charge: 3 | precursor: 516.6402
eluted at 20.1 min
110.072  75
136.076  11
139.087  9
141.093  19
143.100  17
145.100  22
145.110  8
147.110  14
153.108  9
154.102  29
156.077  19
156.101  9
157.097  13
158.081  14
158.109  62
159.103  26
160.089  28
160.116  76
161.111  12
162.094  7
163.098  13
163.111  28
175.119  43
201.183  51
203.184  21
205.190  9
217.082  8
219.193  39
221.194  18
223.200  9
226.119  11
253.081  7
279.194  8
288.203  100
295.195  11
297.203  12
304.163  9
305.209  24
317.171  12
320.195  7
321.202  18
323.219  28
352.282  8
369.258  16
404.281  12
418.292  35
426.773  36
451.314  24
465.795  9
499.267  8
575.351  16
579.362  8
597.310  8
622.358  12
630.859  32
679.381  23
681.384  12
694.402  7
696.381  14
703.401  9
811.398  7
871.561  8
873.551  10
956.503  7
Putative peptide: (itraq8)-K(itraq8)DVGHDLR
Assignment confidence: very high, 98%
Formula: C53[13C]14H114N20[15N]2O19; Theoretical neutral mass: 1546.9041 Da; Explained intensity: 27%; Bond coverage: 5 of 7; Residues whose order the peaks leave open: G4-D6
Explained peaks: 110.072 imm H, 175.119 y1, 288.203 y2, 369.258 b1++, 426.773 b2++, 597.310 y5, 622.358 b6-NH3++, 630.859 b6++, 696.381 y6, 811.398 y7

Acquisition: Species sampled: Penaeus vannamei. Sample details: material: hepatopancreas; treatment: white spot syndrome virus infection; time: 12 h post infection. The protease used was trypsin. Note that the instrument was Q Exactive HF.